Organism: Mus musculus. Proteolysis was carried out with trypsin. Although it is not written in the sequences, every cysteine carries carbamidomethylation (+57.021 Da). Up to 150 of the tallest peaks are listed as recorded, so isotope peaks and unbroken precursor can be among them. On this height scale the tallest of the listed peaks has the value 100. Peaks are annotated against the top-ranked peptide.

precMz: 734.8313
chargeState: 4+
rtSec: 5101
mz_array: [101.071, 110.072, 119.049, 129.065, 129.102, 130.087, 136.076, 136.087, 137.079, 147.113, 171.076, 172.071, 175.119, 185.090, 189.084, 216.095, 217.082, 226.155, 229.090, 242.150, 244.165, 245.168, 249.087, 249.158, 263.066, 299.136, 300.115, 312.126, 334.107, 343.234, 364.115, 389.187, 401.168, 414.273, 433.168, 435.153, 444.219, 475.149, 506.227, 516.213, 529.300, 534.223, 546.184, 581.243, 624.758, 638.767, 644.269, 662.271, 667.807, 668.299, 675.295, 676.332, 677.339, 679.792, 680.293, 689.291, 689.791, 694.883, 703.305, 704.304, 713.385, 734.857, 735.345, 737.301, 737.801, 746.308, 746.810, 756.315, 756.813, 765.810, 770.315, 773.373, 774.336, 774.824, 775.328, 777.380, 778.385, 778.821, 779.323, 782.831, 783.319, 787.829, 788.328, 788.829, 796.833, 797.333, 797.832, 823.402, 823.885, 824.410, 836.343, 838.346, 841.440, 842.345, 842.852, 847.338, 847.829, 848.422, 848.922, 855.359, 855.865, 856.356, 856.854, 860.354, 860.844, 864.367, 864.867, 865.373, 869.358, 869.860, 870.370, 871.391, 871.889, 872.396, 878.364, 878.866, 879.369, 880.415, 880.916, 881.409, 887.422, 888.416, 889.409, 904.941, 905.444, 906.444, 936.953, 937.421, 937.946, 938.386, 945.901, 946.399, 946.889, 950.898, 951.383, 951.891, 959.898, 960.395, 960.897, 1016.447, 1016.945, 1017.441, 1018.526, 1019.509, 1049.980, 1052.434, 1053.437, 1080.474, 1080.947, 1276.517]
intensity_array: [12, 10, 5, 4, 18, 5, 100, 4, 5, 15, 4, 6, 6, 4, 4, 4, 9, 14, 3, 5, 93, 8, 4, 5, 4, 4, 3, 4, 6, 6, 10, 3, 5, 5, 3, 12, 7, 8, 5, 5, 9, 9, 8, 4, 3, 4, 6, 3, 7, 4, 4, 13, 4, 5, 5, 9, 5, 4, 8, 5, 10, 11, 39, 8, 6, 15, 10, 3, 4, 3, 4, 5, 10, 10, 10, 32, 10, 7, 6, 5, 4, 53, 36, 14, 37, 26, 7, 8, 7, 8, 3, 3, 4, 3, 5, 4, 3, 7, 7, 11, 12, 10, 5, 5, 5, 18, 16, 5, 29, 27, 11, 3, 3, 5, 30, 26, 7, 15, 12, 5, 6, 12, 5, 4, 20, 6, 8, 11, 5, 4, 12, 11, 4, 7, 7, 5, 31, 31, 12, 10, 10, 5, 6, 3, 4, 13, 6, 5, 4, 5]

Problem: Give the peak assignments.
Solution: 147.113 [y1], 244.165 [y2], 343.234 [y3], 414.273 [y4], 529.300 [y5], 676.332 [y6], 777.380 [y7], 389.187 [y7(2+)], 905.444 [y8], 1018.526 [y9], 217.082 [b2], 703.305 [b6], 774.336 [b7], 1052.434 [b9], 1276.517 [b11], 638.767 [b11(2+)], 689.291 [b12(2+)], 746.308 [b13(2+)], 796.833 [b14(2+)], 878.364 [b15(2+)], 959.898 [b16(2+)], 1016.447 [b17(2+)], 1080.474 [b18(2+)], 129.102 [y1-H2O], 130.087 [y1-NH3], 226.155 [y2-H2O], 713.385 [y7-CH4SO], 841.440 [y8-CH4SO], 887.422 [y8-H2O], 888.416 [y8-NH3], 444.219 [y8-H2O(2+)], 300.115 [b3-H2O], 401.168 [b4-H2O], 737.301 [b13-H2O(2+)], 787.829 [b14-H2O(2+)], 869.358 [b15-H2O(2+)], 950.898 [b16-H2O(2+)], 951.383 [b16-NH3(2+)], 189.084 [a2], 242.150 [internal-LQ], 334.107 [internal-M(+15.99)DA], 364.115 [internal-TM(+15.99)D], 435.153 [internal-TM(+15.99)DA], 101.071 [immonium Q], 110.072 [immonium H], 136.076 [immonium Y], 137.079 [immonium Y iso1], 245.168 [y2 iso1], 677.339 [y6 iso1], 689.791 [b12(2+) iso1], 704.304 [b6 iso1], 737.801 [b13-H2O(2+) iso1], 746.810 [b13(2+) iso1], 778.385 [y7 iso1], 788.328 [b14-H2O(2+) iso1], 788.829 [b14-H2O(2+) iso2], 797.333 [b14(2+) iso1], 797.832 [b14(2+) iso2], 869.860 [b15-H2O(2+) iso1], 878.866 [b15(2+) iso1], 879.369 [b15(2+) iso2], 906.444 [y8 iso1], 951.891 [b16-NH3(2+) iso1], 960.395 [b16(2+) iso1], 960.897 [b16(2+) iso2], 1016.945 [b17(2+) iso1], 1017.441 [b17(2+) iso2], 1053.437 [b9 iso1]

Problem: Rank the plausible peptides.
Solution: TDTTFHAYDSHTNTYYLQTM(+15.99)DAVPK, secure, 99%

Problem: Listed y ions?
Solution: y1, y2, y3, y4, y5, y6, y7, y8 and y9.

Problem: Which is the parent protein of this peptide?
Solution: Solute carrier family 12, member 1 (Slc12a1, A2AQ50), residues 78 to 102.

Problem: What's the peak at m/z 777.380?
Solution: The annotation at m/z 777.380 is y7, which stands for the last 7 residues (TMDAVPK), charge 1+.

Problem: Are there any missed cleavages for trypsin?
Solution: No site was missed.